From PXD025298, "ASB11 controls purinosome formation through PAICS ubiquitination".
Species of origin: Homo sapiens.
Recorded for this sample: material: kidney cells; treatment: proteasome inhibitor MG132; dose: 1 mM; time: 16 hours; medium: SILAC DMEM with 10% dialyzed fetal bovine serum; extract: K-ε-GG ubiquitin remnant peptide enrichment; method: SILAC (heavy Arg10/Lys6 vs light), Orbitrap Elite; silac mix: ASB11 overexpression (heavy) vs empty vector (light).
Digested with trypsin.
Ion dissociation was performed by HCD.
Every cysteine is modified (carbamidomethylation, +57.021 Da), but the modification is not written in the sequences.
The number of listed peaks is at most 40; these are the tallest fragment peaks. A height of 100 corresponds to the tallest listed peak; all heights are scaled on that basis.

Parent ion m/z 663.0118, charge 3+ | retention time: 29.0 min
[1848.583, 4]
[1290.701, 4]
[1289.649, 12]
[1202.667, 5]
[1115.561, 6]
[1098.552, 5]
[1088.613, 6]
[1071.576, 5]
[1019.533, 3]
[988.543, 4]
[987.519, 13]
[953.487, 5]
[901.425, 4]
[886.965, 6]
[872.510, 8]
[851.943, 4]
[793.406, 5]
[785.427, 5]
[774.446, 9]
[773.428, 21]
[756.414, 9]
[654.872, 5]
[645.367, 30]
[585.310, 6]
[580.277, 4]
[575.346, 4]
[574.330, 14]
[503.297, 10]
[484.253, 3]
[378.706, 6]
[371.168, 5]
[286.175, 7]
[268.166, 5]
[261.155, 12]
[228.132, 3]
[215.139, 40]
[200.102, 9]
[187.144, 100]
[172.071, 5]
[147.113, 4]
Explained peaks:
mz,ion
147.113,y1 +K
261.155,y2 +N
503.297,y3 +K[GG]
574.330,y4 +A
645.367,y5 +A
773.428,y6 +Q
872.510,y7 +V
987.519,y8 +D
1289.649,y11 +SNT
886.965,y16++
215.139,b2 +TI
286.175,b3 +A
585.310,b6 +QGN
785.427,b8 +LS
1115.561,b11 +NTD
756.414,y6-NH3
378.706,y6-NH3++
1071.576,y9-NH3
268.166,b3-H2O
187.144,a2
172.071,int. GN
200.102,int. AQ
228.132,int. NL
371.168,int. AQGN
Sequence: TIAQGNLSNTDVQAAK[GG]NK
Certainty: confident
Formula: C81H139N27O31
Mass error: +0.3 ppm
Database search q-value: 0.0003
Protein match: Cytochrome b-c1 complex subunit 2, mitochondrial (UQCRC2, P22695)
Location: 360-377
Measured neutral mass: 1986.014 Da